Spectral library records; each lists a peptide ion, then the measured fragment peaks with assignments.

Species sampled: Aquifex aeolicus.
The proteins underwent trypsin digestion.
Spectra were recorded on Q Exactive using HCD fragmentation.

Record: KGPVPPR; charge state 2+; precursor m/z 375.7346
169.133 130
175.119 165 y1
187.144 678
197.129 92
199.066 55
215.139 92
266.038 55
282.960 61
283.177 69 b3
286.009 57
287.007 390
289.005 200
352.201 95 y3-NH3
357.068 999
359.028 75
367.224 56 precursor-NH3^2+
369.224 419 y3
473.247 560
537.248 320
565.347 248 y5
622.369 884 y6
632.360 85
P(correct): 0.99

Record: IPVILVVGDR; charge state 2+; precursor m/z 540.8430
157.133 45
159.076 118
159.089 37
171.112 42
171.149 72 int(VV-CO)
175.119 175 y1
183.113 47
183.149 657 a2
185.164 70 int(VI-CO)
187.071 80
187.107 52
197.128 55 int(PV)
199.143 62 int(VV)
199.180 53
201.123 219
211.144 659 b2
213.159 49 int(VI)
215.138 66
225.122 26
229.117 132
235.144 35
243.133 77
258.144 34
260.196 49
272.170 45
301.060 40
310.211 294 b3
316.113 34
324.227 218
332.194 28
391.199 27
395.300 109 a4
400.252 47
413.247 30
423.297 171 b4
483.787 35
484.299 235 y9^2+
488.283 89
508.384 27
545.303 679 y5
548.284 34
565.309 37
623.320 36
636.347 31
637.356 33
651.394 36
658.388 757 y6
706.357 26
736.403 61
737.403 124
757.455 999
781.434 48
799.494 91
808.431 31
809.438 39
849.493 38
850.490 67
852.418 34
869.506 30
870.539 536 y8
951.537 35
965.520 90
967.590 176 y9
1018.551 36
P(correct): 0.99

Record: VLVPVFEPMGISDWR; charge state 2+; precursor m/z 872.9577
169.133 385
171.113 59
175.119 97 y1
185.165 333 a2
187.071 63
197.128 376
213.159 722 b2
218.150 82
227.102 86
233.165 142
261.090 93
261.159 133
277.118 86
288.134 88
312.227 67 b3
344.198 159 int(PVF)
346.209 68
361.197 450 y2
373.171 67 int(GISD)
390.132 107
402.246 69
413.166 72
417.245 132
419.228 90
445.243 84
473.238 275 int(PVFE)
481.231 80 y8^2+
488.284 117
559.319 101
572.307 70
634.282 229
660.367 98
683.352 68
683.815 165
717.380 375
717.848 141
733.362 73 y6
740.358 95
741.431 189
804.420 331
836.423 62
854.525 69
855.390 212
857.437 86
875.456 451
961.454 999 y8
983.549 149
988.541 185
999.491 143
1073.493 70
1081.491 105
1090.497 266 y9
1096.643 69
1098.567 117
1099.565 169
1135.613 160
1237.566 493 y10
1254.648 108
1255.649 122
1267.556 280
1336.629 112 y11
1366.624 185
1433.687 797 y12
1479.710 96
P(correct): 0.99

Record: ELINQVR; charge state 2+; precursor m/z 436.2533
154.050 33
158.092 44 y1-NH3
171.077 27
171.149 187
173.092 21
175.119 297 y1
183.112 25
185.165 828
189.087 33
197.128 221
199.144 81
199.180 42
201.123 24
209.103 33
213.160 972
215.139 382 a2
217.083 29
225.123 51 b2-H2O
228.134 43
231.098 24
233.165 31
243.110 30
243.133 114 b2
258.145 26
259.073 21
260.197 43
261.160 21
267.206 34
272.172 48
274.161 23
274.187 136 y2
289.162 482
310.212 33
312.227 213
315.192 44 y5^2+
338.207 26 b3-H2O
356.193 28 int(INQ)
358.185 25
385.220 44 y3-NH3
386.178 44
402.245 172 y3
404.190 159
407.230 30
418.284 88
427.211 22
427.758 43
444.185 53
461.210 825
482.236 37
499.258 126 y4-NH3
503.299 22
503.905 30
516.289 874 y4
527.258 111
543.256 23
560.279 865
578.777 27
612.341 31 y5-NH3
614.331 21
624.315 34
629.373 590 y5
640.339 52
659.347 999
772.432 101
P(correct): 0.99

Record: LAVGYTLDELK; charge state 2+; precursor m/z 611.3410
157.097 74
157.134 367 a2
159.091 109
167.056 76
169.097 67
171.113 212
171.149 90
173.092 64
173.129 66
175.119 156
185.129 668 b2
185.165 133
197.127 130
199.181 71
201.123 199
215.139 174
217.082 87
221.085 99
229.118 127
229.154 241
232.129 82
239.095 323
243.134 75
247.075 66
254.150 74
258.145 90
260.197 111 y2
263.139 104
270.181 311
272.086 82
285.009 120
286.140 65
299.061 260
355.069 957
356.070 999
357.066 361
374.080 81
389.242 68 y3
418.994 67
419.992 102
420.716 68
504.267 119 y4
595.272 66
605.318 70
617.344 83 y5
618.285 70
658.292 64
670.299 66
718.398 236 y6
746.339 78
818.394 84
822.440 65
834.364 69
839.106 65
881.459 220 y7
883.469 74
897.494 62
938.482 864 y8
940.501 77
945.521 62
955.545 63
977.486 63
1037.550 463 y9
1108.583 184 y10
P(correct): 0.99